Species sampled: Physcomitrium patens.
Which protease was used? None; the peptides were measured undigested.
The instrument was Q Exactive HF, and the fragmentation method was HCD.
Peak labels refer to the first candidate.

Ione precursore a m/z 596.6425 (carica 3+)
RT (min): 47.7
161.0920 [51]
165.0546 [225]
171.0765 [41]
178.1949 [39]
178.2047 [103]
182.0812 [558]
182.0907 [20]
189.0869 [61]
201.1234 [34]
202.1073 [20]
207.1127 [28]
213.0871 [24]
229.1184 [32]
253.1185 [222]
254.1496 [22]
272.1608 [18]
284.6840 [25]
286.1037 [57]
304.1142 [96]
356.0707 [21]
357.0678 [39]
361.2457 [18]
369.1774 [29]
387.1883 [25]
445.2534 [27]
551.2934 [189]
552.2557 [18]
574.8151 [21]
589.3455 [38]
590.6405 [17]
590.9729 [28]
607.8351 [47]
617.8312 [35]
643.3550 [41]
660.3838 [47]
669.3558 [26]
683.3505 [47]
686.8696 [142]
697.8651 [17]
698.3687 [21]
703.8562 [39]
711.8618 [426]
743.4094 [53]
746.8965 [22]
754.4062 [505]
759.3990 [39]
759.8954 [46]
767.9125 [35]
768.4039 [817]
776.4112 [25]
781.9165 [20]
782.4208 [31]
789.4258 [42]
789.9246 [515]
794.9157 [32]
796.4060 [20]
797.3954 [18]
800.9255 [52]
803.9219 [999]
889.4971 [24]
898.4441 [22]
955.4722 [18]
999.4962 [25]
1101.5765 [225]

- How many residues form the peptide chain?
  16 residues in total.

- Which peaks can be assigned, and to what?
  182.0812 y1 +Y, 253.1185 y2 +A, 797.3954 y7, 898.4441 y8 +T, 999.4962 y9 +T, 589.3455 b5, 660.3838 b6 +A, 789.4258 b7 +E, 617.8312 b11(2+), 683.3505 b12(2+) +M, 711.8618 b13(2+) +G, 768.4039 b14(2+) +L, 803.9219 b15(2+) +A, 643.3550 b6-17, 759.3990 b14-18(2+), 759.8954 b14-17(2+), 794.9157 b15-18(2+), 590.6405 p-18(3+), 590.9729 p-18(3+) iso1

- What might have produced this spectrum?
  RVYLGAETTRSMGLAY - high

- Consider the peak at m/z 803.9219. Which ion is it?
  Ion: b15(2+). m/z: 803.9219. Corresponds to the first 15 residues (RVYLGAETTRSMGLA), charge 2+.

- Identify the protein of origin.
  Photosystem I iron-sulfur center (psaC, Q6YXQ2), residues 66 to 81.